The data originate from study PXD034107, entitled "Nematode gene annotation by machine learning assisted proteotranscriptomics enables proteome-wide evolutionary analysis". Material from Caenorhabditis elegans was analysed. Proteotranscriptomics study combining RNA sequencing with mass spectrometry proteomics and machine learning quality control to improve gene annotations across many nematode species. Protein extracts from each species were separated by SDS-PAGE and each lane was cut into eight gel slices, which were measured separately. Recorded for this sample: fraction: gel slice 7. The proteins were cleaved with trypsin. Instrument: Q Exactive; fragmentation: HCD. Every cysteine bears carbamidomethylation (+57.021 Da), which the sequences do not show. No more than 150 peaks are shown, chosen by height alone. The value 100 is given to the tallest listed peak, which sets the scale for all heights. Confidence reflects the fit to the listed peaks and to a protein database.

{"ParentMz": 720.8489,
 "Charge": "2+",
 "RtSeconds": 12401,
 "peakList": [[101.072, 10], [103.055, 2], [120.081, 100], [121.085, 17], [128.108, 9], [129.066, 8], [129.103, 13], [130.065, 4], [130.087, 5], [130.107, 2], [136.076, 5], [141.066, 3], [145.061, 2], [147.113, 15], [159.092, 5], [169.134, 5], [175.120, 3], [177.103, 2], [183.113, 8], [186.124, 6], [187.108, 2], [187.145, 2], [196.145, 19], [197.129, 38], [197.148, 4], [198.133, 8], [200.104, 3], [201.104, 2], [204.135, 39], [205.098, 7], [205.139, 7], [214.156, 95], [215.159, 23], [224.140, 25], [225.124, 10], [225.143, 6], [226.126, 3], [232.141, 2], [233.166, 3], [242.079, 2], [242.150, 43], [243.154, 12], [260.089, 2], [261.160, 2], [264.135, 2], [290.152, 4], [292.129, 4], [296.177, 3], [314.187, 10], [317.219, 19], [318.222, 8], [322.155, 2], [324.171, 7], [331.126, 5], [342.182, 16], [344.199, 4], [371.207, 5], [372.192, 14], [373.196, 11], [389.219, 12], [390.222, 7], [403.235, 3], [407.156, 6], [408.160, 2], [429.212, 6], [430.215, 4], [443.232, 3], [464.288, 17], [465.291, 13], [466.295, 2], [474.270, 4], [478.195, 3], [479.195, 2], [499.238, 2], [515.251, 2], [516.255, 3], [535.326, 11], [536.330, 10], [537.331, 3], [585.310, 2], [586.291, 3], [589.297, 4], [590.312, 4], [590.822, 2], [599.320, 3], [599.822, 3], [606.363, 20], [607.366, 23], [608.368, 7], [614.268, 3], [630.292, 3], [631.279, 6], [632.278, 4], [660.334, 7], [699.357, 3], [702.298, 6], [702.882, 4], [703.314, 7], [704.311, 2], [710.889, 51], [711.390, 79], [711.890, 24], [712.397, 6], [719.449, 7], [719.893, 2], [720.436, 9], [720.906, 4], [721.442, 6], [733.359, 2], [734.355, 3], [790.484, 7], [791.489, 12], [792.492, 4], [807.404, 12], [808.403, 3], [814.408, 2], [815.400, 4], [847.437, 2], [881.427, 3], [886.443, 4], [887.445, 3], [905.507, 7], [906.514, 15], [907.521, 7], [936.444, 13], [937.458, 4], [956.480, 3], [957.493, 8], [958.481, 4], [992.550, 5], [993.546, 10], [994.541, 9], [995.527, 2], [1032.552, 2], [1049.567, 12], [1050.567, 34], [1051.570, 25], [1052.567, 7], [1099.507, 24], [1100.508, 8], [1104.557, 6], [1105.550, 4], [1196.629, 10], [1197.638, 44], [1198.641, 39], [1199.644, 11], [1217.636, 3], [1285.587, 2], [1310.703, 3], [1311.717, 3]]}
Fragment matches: 120.08 [Imm-F]; 121.09 [Imm-F isotope]; 128.11 [a1]; 136.08 [Imm-Y]; 159.09 [Imm-W]; 175.12 [y1]; 232.14 [y2]; 314.19 [a2]; 322.16 [y6-NH3++]; 324.17 [b2-H2O]; 342.18 [b2]; 474.27 [y4]; 589.30 [y5]; 660.33 [y6]; 807.40 [y7]; 808.40 [y7 isotope]; 936.44 [y8]; 1099.51 [y9]; 1100.51 [y9 isotope]; 1285.59 [y10]
Ranking:
- [Acetyl]-LWYEFADELGR, probability 70%
Precursor neutral mass: 1439.683 Da